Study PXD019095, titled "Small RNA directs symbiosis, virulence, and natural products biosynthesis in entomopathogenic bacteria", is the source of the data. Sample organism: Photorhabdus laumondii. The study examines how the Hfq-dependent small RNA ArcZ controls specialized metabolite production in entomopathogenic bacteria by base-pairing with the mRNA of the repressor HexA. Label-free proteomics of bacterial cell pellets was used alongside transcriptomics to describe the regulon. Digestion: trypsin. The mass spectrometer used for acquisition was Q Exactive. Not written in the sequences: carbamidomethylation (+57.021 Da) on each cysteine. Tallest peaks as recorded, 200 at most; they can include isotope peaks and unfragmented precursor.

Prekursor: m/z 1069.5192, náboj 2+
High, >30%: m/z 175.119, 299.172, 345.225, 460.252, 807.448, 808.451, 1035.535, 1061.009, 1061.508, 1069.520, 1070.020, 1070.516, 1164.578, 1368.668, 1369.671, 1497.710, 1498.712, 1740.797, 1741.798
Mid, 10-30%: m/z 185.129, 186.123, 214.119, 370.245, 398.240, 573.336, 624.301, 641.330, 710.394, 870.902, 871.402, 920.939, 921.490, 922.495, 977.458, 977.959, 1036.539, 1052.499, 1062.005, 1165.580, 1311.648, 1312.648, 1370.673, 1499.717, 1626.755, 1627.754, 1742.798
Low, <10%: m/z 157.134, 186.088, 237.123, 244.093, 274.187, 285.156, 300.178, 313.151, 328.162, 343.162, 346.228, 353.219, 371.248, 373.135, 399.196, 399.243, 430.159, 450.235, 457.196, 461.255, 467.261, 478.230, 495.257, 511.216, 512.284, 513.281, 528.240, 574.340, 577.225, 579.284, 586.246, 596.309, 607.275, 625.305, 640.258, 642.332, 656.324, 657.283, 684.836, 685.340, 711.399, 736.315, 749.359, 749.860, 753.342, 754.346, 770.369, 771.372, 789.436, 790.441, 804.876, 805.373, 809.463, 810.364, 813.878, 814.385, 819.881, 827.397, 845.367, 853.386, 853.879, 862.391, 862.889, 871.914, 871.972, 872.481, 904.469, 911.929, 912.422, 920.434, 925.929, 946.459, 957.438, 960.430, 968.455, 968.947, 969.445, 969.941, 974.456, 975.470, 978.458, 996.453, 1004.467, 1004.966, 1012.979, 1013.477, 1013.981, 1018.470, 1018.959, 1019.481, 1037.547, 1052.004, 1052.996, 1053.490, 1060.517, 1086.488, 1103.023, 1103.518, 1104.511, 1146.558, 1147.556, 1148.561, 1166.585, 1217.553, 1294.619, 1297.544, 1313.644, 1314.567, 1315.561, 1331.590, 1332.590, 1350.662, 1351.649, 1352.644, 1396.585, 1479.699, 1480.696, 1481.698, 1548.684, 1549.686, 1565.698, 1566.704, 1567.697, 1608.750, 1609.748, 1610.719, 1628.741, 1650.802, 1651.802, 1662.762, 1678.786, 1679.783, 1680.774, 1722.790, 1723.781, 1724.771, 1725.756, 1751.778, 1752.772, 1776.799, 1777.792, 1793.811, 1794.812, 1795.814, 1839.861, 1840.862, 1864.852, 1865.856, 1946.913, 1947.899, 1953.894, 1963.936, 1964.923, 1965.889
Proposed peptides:
1. IANVNEEGFENNPHLDAVR [99%]
Molecular formula: C91H140N28O32
Error: +2.3 ppm
Matched intensity: 91%
From protein: Ribosome-binding ATPase YchF (ychF, A0A6L9JL34)
Protein positions: 205-223
Taxon: Photorhabdus laumondii
Measured neutral mass: 2137.024 Da
Stretches of unproven order: none
Interpreted peaks:
157.134 a2
175.119 y1
185.129 b2
186.088 int(AN)
186.123 int(NV-CO)
214.119 int(NV)
244.093 int(NE)
274.187 y2
285.156 int(ANV)
299.172 b3
300.178 b3 isotope
328.162 int(NVN)
343.162 int(VNE)
345.225 y3
346.228 y3 isotope
370.245 a4
371.248 a4 isotope
373.135 int(NEE)
398.240 b4
399.196 int(ANVN)
399.243 b4 isotope
430.159 int(NEEG)
460.252 y4
461.255 y4 isotope
495.257 b5-NH3
512.284 b5
513.281 b5 isotope
573.336 y5
574.340 y5 isotope
624.301 b6-NH3
625.305 b6-NH3 isotope
641.330 b6
642.332 b6 isotope
656.324 y11++
684.836 y12++
685.340 y12++ isotope
710.394 y6
711.399 y6 isotope
749.359 y13++
749.860 y13++ isotope
753.342 b7-NH3
754.346 b7-NH3 isotope
770.369 b7
771.372 b7 isotope
789.436 y7-H2O
804.876 y14-H2O++
805.373 y14-NH3++
807.448 y7
808.451 y7 isotope
809.463 y7 2nd isotope
810.364 b8-NH3
813.878 y14++
814.385 y14++ isotope
827.397 b8
862.391 y15-NH3++
862.889 y15-NH3++ isotope
870.902 y15++
871.402 y15++ isotope
871.914 y15++ 2nd isotope
904.469 y8-NH3
911.929 y16-NH3++
912.422 y16-NH3++ isotope
920.434 y16++
920.939 y16++ isotope
921.490 y8
922.495 y8 isotope
946.459 a9
957.438 b9-NH3
968.455 y17-H2O++
968.947 y17-NH3++
969.445 y17-NH3++ isotope
969.941 y17-NH3++ 2nd isotope
974.456 b9
975.470 b9 isotope
977.458 y17++
977.959 y17++ isotope
978.458 y17++ 2nd isotope
1004.467 y18-NH3++
1004.966 y18-NH3++ isotope
1012.979 y18++
1013.477 y18++ isotope
1013.981 y18++ 2nd isotope
1035.535 y9
1036.539 y9 isotope
1037.547 y9 2nd isotope
1060.517 p-H2O++
1061.009 p-NH3++
1061.508 p-NH3++ isotope
1062.005 p-NH3++ 2nd isotope
1069.520 p++
1070.020 p++ isotope
1070.516 p++ 2nd isotope
1146.558 y10-H2O
1147.556 y10-NH3
1148.561 y10-NH3 isotope
1164.578 y10
1165.580 y10 isotope
1166.585 y10 2nd isotope
1217.553 b11
1294.619 y11-NH3
1311.648 y11
1312.648 y11 isotope
1313.644 y11 2nd isotope
1314.567 b12-NH3
1315.561 b12-NH3 isotope
1331.590 b12
1332.590 b12 isotope
1350.662 y12-H2O
1351.649 y12-NH3
1352.644 y12-NH3 isotope
1368.668 y12
1369.671 y12 isotope
1370.673 y12 2nd isotope
1479.699 y13-H2O
1480.696 y13-NH3
1481.698 y13-NH3 isotope
1497.710 y13
1498.712 y13 isotope
1499.717 y13 2nd isotope
1548.684 b14-NH3
1549.686 b14-NH3 isotope
1565.698 b14
1566.704 b14 isotope
1567.697 b14 2nd isotope
1608.750 y14-H2O
1609.748 y14-H2O isotope
1626.755 y14
1627.754 y14 isotope
1628.741 y14 2nd isotope
1650.802 a15
1651.802 a15 isotope
1678.786 b15
1679.783 b15 isotope
1680.774 b15 2nd isotope
1722.790 y15-H2O
1723.781 y15-NH3
1724.771 y15-NH3 isotope
1725.756 y15-NH3 2nd isotope
1740.797 y15
1741.798 y15 isotope
1742.798 y15 2nd isotope
1776.799 b16-NH3
1777.792 b16-NH3 isotope
1793.811 b16
1794.812 b16 isotope
1795.814 b16 2nd isotope
1839.861 y16
1840.862 y16 isotope
1864.852 b17
1865.856 b17 isotope
1953.894 y17